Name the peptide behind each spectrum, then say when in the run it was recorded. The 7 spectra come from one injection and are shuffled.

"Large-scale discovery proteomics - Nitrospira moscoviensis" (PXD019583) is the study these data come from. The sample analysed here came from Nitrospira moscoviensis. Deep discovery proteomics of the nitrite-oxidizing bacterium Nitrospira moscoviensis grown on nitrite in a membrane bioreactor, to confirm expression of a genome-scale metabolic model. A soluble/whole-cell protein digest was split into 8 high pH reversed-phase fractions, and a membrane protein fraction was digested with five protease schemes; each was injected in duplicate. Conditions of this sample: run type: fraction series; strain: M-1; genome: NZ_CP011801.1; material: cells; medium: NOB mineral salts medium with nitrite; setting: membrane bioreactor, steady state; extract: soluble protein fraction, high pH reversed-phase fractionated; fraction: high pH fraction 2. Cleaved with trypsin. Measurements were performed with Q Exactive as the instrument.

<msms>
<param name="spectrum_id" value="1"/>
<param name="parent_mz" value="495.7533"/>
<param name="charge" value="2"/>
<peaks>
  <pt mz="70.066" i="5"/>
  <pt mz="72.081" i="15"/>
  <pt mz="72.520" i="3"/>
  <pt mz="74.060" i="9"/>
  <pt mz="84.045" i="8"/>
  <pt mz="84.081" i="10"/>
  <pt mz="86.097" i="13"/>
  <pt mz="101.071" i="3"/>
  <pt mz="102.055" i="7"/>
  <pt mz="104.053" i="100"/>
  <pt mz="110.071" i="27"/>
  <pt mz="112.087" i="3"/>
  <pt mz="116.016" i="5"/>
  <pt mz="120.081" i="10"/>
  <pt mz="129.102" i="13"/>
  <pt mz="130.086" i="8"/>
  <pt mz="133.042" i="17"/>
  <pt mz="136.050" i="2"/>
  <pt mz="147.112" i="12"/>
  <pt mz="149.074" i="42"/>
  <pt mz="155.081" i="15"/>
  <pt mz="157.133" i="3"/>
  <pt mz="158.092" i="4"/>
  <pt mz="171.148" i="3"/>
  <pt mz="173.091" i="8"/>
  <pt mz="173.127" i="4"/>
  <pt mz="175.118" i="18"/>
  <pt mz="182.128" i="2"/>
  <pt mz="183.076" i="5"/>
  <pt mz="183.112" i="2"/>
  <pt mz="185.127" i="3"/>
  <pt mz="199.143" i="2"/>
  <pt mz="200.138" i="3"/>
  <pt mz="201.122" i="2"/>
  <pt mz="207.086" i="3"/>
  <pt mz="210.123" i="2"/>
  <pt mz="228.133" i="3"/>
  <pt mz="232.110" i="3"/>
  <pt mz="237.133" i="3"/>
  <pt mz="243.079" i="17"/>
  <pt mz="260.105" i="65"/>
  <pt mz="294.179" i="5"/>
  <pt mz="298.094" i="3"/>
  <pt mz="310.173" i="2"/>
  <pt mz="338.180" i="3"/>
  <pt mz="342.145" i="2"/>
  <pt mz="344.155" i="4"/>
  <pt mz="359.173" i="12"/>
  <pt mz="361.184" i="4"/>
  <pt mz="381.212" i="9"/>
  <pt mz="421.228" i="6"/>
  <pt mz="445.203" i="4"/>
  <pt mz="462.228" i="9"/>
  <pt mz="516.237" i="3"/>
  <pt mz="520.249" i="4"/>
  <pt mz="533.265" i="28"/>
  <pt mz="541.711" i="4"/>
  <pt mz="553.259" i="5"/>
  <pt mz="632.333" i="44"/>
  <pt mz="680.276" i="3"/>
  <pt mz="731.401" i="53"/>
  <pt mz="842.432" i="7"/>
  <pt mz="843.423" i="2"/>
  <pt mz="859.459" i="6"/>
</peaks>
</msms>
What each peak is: 175.118 y1 +R, 361.184 y3 +GE, 462.228 y4 +T, 533.265 y5 +A, 632.333 y6 +V, 731.401 y7 +V, 859.459 y8 +Q, 260.105 b2 +MQ, 359.173 b3 +V, 158.092 y1-NH3, 344.155 y3-NH3, 445.203 y4-NH3, 516.237 y5-NH3, 842.432 y8-NH3, 421.228 y8-H2O++, 243.079 b2-NH3, 342.145 b3-NH3, 232.110 a2, 155.081 internal AT-H2O, 171.148 internal VV-CO, 173.091 internal AT, 199.143 internal VV, 200.138 internal QV-CO, 228.133 internal QV, 72.081 Imm-V, 74.060 Imm-T, 84.045 Imm-E-H2O, 101.071 Imm-Q, 102.055 Imm-E, 104.053 Imm-M, 112.087 Imm-R-NH3
Candidate: MQVVATGER (confidence 99%)
RT: 19.9 min

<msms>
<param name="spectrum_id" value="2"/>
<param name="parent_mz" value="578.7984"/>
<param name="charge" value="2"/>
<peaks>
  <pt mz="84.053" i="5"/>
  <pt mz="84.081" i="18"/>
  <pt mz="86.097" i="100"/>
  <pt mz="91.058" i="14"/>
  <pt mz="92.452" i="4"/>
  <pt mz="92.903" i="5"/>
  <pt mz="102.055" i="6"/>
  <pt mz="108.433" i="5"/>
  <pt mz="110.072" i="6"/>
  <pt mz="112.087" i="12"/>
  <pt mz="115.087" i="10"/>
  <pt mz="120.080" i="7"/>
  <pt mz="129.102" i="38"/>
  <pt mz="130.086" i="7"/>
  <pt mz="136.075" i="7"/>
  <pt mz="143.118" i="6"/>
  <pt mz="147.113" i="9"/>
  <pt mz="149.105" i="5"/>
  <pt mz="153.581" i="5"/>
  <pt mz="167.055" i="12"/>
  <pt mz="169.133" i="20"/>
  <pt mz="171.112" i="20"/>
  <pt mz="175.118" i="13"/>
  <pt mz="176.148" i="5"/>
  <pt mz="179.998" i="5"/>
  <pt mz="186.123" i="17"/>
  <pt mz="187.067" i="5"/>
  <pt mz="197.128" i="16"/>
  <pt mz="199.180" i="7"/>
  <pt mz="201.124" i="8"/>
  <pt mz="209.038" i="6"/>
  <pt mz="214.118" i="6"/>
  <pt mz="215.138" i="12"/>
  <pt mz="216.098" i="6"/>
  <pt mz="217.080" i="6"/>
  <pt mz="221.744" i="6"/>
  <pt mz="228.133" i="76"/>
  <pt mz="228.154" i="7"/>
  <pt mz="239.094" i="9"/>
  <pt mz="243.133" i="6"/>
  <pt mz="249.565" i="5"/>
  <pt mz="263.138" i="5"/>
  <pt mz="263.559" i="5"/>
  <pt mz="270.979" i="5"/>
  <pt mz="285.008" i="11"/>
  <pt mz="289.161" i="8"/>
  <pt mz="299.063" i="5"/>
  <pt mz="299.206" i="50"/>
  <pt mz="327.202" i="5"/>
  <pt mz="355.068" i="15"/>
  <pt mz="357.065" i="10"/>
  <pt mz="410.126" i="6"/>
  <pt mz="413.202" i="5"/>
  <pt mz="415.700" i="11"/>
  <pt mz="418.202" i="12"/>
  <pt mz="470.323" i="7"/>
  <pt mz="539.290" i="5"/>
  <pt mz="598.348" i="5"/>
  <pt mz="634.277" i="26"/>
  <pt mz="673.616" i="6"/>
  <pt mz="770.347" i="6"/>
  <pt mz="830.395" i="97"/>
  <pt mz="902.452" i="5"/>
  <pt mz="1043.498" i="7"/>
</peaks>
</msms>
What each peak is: 175.118 y1 +R, 289.161 y2 +N, 418.202 y3 +E, 634.277 y5 +TD, 830.395 y7 +PV, 415.700 y7++, 1043.498 y10 +GGV, 171.112 b2 +IG, 228.133 b3 +G, 327.202 b4 +V, 143.118 a2, 299.206 a4, 169.133 internal VP-CO, 197.128 internal VP, 201.124 internal VT, 214.118 internal GGV, 217.080 internal TD, 413.202 internal PVTD, 86.097 Imm-L/I, 102.055 Imm-E, 112.087 Imm-R-NH3
Candidate: IGGVPVTDENR (confidence 99%)
RT: 29.4 min

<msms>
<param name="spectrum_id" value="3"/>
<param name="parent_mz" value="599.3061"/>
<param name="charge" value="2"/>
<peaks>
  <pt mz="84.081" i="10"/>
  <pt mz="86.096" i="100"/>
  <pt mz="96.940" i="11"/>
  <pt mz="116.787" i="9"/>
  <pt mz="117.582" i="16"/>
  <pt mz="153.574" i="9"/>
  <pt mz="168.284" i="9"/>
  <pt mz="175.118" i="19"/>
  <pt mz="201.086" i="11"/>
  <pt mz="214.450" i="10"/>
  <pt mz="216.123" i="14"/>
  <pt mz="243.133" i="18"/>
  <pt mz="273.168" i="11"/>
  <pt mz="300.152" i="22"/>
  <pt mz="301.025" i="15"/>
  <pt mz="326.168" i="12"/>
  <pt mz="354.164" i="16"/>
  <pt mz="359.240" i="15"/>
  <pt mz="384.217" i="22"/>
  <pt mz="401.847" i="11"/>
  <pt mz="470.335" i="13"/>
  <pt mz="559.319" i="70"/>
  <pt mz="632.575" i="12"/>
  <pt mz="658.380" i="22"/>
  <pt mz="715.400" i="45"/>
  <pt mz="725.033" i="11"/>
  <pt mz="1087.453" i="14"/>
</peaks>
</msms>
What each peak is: 175.118 y1 +R, 359.240 y3 +LA, 559.319 y5 +AE, 658.380 y6 +V, 715.400 y7 +G, 354.164 b3 +(-17.03)-QEL, 326.168 a3, 201.086 internal AE, 243.133 internal EL, 300.152 internal LEG, 86.096 Imm-L/I
Candidate: (-17.03)-QELEGVAELAR (confidence 99%)
RT: 75.3 min

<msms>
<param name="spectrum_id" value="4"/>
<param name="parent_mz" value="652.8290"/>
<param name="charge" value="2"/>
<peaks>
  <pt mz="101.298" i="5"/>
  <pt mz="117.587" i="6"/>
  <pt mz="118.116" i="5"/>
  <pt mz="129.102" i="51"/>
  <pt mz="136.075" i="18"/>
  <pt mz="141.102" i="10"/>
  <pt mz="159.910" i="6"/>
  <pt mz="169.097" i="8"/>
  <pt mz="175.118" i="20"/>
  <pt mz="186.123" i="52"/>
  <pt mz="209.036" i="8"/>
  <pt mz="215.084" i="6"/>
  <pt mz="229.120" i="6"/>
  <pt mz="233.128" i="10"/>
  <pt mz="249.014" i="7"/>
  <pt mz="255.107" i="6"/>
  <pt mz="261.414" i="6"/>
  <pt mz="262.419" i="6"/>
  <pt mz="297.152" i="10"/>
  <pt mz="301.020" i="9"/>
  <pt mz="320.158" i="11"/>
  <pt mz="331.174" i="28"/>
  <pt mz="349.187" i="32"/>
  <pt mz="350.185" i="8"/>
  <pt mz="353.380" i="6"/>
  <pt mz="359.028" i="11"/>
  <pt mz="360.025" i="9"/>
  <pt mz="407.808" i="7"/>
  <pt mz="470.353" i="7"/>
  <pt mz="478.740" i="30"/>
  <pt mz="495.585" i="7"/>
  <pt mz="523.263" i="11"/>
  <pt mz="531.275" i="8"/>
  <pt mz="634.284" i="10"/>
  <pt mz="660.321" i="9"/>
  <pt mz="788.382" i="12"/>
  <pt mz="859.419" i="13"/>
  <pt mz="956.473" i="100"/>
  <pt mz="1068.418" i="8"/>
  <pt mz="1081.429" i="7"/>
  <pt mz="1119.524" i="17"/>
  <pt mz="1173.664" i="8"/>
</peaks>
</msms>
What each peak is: 175.118 y1 +R, 531.275 y4 +EIN, 660.321 y5 +E, 788.382 y6 +Q, 859.419 y7 +A, 956.473 y8 +P, 478.740 y8++, 1119.524 y9 +Y, 186.123 b2 +GK, 349.187 b3 +Y, 169.097 b2-NH3, 331.174 b3-H2O, 297.152 internal PAQ, 136.075 Imm-Y
Candidate: GKYPAQEEINR (confidence 99%)
RT: 20.1 min

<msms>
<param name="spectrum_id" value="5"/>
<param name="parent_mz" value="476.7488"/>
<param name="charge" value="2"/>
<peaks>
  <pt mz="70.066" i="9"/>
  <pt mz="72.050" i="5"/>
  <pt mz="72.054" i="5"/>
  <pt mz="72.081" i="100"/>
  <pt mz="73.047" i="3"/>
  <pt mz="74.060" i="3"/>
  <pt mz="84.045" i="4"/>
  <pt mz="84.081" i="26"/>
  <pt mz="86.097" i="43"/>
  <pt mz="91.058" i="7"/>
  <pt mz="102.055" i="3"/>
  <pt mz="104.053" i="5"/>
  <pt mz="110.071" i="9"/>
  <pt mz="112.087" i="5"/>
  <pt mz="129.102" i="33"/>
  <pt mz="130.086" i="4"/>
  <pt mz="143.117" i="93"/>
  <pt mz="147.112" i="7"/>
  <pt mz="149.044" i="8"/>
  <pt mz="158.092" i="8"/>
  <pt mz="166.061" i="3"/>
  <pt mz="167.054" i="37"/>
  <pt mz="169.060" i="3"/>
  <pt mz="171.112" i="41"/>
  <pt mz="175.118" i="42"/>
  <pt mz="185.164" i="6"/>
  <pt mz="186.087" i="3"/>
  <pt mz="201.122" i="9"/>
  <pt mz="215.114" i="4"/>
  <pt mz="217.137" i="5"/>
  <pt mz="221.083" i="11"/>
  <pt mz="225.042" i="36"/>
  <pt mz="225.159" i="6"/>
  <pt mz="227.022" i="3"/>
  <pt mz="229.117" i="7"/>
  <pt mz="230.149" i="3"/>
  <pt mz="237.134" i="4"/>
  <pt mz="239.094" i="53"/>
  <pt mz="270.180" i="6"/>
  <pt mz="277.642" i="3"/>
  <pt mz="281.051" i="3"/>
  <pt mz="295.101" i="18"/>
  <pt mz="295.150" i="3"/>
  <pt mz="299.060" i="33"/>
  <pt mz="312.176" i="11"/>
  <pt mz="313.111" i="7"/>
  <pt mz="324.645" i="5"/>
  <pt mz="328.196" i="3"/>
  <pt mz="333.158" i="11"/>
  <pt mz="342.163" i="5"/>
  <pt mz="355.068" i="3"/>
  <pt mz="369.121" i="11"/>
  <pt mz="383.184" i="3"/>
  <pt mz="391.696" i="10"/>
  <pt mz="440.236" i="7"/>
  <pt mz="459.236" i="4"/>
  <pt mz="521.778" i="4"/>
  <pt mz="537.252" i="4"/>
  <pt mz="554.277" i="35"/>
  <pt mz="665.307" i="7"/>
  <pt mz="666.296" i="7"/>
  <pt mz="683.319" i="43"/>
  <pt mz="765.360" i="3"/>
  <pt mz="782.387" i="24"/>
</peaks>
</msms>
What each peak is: 175.118 y1 +R, 312.176 y2 +H, 440.236 y3 +Q, 554.277 y4 +N, 277.642 y4++, 683.319 y5 +E, 342.163 y5++, 782.387 y6 +V, 391.696 y6++, 171.112 b2 +GL, 270.180 b3 +V, 158.092 y1-NH3, 295.150 y2-NH3, 537.252 y4-NH3, 665.307 y5-H2O, 666.296 y5-NH3, 333.158 y5-H2O++, 765.360 y6-NH3, 383.184 y6-NH3++, 143.117 a2, 201.122 internal VE-CO, 229.117 internal VE, 72.081 Imm-V, 84.045 Imm-E-H2O, 86.097 Imm-L/I, 102.055 Imm-E, 110.071 Imm-H, 112.087 Imm-R-NH3
Candidate: GLVENQHR (confidence 99%)
RT: 4.1 min

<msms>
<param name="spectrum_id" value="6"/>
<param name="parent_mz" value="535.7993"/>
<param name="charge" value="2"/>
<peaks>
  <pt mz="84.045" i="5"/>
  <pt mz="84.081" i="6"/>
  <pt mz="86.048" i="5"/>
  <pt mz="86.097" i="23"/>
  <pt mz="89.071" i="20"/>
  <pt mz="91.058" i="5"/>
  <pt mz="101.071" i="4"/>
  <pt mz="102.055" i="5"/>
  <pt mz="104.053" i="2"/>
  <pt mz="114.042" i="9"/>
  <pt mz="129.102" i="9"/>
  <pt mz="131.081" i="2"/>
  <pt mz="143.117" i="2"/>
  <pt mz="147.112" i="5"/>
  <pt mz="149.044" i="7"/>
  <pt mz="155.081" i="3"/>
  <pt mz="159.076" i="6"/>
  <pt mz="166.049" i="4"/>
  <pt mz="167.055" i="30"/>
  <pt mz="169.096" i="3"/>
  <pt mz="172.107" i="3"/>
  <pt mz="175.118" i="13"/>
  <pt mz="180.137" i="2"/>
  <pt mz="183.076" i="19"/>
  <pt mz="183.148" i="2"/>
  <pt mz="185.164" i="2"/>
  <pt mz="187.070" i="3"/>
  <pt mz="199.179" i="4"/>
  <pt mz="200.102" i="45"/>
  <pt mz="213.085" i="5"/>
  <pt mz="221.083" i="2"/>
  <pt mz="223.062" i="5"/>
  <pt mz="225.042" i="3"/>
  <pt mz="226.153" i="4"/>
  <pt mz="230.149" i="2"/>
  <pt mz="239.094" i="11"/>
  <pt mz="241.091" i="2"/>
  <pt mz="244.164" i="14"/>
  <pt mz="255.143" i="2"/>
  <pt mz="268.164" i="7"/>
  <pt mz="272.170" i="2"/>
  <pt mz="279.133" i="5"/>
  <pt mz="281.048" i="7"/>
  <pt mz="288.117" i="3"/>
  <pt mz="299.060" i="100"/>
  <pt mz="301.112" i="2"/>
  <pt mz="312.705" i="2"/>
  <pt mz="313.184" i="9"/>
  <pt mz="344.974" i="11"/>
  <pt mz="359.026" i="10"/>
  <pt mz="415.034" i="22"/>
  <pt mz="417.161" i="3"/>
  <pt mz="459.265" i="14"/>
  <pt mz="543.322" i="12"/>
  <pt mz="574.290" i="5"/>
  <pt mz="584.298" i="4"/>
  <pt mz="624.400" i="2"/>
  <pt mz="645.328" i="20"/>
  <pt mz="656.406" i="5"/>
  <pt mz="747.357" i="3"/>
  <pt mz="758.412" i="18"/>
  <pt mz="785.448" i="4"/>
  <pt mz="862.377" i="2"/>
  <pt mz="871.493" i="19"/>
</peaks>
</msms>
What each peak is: 175.118 y1 +R, 459.265 y4 +NAV, 574.290 y5 +D, 645.328 y6 +A, 758.412 y7 +L, 871.493 y8 +L, 200.102 b2 +AQ, 313.184 b3 +L, 279.133 y5-NH3++, 183.076 b2-NH3, 172.107 a2, 301.112 internal ADN, 84.045 Imm-Q-NH3, 86.097 Imm-L/I, 101.071 Imm-Q
Candidate: AQLLADNAVR (confidence 99%)
Probably co-isolated: TGEEIGITPR (2+), giving 159.076 b2, 272.170 y2, 288.117 b3, 417.161 b4, 543.322 y5, 656.406 y6, 785.448 y7
RT: 31.3 min

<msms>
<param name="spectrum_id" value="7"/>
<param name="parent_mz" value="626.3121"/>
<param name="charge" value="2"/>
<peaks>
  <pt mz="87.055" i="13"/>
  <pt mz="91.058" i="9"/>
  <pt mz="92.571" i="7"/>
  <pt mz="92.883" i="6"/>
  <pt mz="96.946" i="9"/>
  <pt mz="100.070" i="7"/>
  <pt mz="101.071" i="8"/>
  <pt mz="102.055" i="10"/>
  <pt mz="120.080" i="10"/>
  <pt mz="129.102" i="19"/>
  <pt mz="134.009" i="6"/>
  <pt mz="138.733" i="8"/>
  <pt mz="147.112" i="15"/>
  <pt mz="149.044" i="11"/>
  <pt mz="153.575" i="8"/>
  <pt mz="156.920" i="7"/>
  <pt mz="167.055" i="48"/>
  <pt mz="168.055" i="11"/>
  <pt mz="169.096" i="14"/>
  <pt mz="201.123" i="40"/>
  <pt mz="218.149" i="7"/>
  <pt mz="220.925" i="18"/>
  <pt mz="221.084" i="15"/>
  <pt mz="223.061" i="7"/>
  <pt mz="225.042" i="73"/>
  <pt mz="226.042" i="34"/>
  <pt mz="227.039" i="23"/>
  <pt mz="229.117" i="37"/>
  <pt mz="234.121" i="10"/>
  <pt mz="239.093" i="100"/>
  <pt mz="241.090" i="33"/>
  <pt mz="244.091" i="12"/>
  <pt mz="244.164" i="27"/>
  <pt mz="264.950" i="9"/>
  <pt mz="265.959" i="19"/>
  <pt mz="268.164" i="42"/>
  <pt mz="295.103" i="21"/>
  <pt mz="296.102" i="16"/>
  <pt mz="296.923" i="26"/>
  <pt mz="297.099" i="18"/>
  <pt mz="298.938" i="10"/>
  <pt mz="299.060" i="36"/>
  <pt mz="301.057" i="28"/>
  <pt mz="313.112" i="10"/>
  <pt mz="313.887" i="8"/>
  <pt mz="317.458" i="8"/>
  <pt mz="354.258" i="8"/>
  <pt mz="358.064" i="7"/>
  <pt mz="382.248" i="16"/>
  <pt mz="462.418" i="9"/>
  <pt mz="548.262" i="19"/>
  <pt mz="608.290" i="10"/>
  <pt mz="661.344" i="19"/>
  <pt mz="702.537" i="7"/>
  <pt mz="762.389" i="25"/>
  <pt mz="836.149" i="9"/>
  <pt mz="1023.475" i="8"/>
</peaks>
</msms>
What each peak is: 147.112 y1 +K, 218.149 y2 +A, 548.262 y5 +SDQ, 661.344 y6 +L, 762.389 y7 +T, 229.117 b2 +VE, 129.102 y1-H2O, 201.123 a2, 87.055 Imm-N, 101.071 Imm-Q, 102.055 Imm-E, 120.080 Imm-F
Candidate: VENFTLSDQAK (confidence 99%)
RT: 38.4 min